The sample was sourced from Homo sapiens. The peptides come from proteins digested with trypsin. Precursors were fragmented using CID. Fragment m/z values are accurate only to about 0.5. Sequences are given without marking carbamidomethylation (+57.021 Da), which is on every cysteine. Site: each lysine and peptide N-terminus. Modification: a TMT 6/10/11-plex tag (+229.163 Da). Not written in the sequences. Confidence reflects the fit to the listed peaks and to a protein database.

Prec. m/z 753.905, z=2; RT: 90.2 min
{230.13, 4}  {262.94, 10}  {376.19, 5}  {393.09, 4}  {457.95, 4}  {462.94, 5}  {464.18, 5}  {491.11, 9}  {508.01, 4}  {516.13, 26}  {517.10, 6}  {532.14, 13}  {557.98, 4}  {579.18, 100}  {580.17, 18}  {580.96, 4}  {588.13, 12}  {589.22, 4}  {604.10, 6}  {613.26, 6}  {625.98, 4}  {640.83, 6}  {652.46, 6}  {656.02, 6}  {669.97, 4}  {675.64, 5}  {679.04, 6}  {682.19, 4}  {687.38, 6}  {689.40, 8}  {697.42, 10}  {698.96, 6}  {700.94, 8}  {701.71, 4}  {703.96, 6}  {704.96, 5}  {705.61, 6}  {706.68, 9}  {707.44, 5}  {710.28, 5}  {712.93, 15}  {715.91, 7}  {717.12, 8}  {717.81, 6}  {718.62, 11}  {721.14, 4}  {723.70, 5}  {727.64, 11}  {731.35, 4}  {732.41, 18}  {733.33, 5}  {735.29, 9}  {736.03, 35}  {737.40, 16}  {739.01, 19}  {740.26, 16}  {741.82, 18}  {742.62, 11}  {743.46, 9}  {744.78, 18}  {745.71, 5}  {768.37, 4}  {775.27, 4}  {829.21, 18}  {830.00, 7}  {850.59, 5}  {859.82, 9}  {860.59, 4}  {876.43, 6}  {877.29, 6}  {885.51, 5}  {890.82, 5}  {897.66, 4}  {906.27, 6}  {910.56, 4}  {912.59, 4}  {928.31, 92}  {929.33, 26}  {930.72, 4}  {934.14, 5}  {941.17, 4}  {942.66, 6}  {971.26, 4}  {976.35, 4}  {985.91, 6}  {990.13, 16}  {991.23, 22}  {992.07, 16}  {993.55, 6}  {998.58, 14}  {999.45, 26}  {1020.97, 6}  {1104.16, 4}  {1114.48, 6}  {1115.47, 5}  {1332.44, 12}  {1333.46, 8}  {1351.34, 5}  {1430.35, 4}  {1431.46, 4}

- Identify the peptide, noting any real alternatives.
  YADPVTDLLDR (confident, 99%)

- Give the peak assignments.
  y4 516.13
y6 +TD 732.41
y8 +PV 928.31
y10 +AD 1114.48
b1 +Y 393.09
b3 +AD 579.18
b5 +PV 775.27
b6 +T 876.43
b7 +D 991.23
b10 +LLD 1332.44
y5-H2O 613.26
parent-H2O 2+ 744.78
y4 M+1 517.10
b3 M+1 580.17
y6 M+1 733.33
y8 M+1 929.33
b7 M+1 992.07
y10 M+1 1115.47
b10 M+1 1333.46

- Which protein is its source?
  Carboxy-terminal domain RNA polymerase II polypeptide A small phosphatase 2 (CTDSP2, O14595), residues 169 to 179.